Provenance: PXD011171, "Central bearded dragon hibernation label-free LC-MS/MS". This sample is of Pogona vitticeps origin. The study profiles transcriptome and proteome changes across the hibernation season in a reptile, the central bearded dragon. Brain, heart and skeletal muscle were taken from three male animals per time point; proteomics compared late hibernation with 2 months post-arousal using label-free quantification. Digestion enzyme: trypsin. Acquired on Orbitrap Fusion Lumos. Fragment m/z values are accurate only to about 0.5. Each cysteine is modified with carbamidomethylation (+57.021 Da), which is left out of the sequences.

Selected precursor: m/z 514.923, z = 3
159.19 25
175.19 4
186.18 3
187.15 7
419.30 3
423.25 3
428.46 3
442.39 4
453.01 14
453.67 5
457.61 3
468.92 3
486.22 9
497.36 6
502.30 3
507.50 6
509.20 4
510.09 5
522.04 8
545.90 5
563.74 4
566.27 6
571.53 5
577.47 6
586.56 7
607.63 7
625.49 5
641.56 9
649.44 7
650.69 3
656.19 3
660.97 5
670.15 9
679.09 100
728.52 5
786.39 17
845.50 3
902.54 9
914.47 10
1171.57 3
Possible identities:
1. SVGQEKKGYFEDR (confidence 99%)
Mods: none
Molecular formula: C67H103N19O23
Explained intensity: 71%
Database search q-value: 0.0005
Protein: Glutamine synthetase (GLUL, A0A6J0TCX9)
Residues whose order the peaks leave open: G3-Q4, G8-Y9, E11-D12
Fragment annotation: 159.19 = a2, 175.19 = y1, 187.15 = b2, 419.30 = y3, 453.01 = y11(3+), 486.22 = y12(3+), 509.20 = precursor-H2O(3+), 522.04 = y8(2+), 566.27 = y4, 577.47 = y9-H2O(2+), 586.56 = y9(2+), 641.56 = y10-H2O(2+), 670.15 = y11-H2O(2+), 679.09 = y11(2+), 728.52 = y12(2+), 786.39 = y6, 914.47 = y7, 1171.57 = y9